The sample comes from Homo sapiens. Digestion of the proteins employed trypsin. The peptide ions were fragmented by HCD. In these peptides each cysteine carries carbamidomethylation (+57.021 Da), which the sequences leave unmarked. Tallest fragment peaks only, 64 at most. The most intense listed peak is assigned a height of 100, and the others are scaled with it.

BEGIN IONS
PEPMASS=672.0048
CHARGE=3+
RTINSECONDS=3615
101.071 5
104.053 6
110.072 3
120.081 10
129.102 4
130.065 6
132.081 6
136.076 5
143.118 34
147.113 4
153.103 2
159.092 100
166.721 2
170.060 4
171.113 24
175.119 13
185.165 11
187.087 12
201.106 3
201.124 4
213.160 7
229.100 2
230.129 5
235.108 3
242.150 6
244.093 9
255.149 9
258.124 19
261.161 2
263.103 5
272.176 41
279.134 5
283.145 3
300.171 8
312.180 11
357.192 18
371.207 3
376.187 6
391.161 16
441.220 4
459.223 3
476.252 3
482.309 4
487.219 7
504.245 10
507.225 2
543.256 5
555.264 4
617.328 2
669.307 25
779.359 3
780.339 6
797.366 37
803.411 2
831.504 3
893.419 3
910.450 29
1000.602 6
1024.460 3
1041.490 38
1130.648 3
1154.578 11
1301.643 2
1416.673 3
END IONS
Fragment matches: 101.071 -> Imm-Q | 104.053 -> Imm-M | 110.072 -> Imm-H | 120.081 -> Imm-F | 143.118 -> a2 | 153.103 -> b2-H2O | 159.092 -> Imm-W | 171.113 -> b2 | 175.119 -> y1 | 230.129 -> int AW-CO | 235.108 -> int DF-CO | 242.150 -> int IQ | 244.093 -> int QD | 258.124 -> int AW | 261.161 -> int FI | 263.103 -> int DF | 272.176 -> int WI-CO | 300.171 -> int WI | 312.180 -> y2 | 357.192 -> b3 | 371.207 -> int AWI | 376.187 -> int DFI | 391.161 -> int QDF | 441.220 -> y3 | 504.245 -> int IQDF | 507.225 -> int DFIM | 543.256 -> int WIQD | 555.264 -> y4 | 669.307 -> y5 | 779.359 -> y6-H2O | 780.339 -> y6-NH3 | 797.366 -> y6 | 893.419 -> y7-NH3 | 910.450 -> y7 | 1024.460 -> y8-NH3 | 1041.490 -> y8 | 1154.578 -> y9 | 1301.643 -> y10 | 1416.673 -> y11
Best match: VAWIQDFIMLQNNEHR (prob. 99%)
Modified residues: none
Molecular formula: C90H136N26O25S
Calculated mass: 2012.9891 Da
Error: +1.7 ppm
Share of listed intensity explained: 81%
Bond coverage: 13 of 15
From protein: Cathepsin W (CTSW, P56202)
Residues: 234-249
Species: Homo sapiens
Precursor neutral mass: 2012.993 Da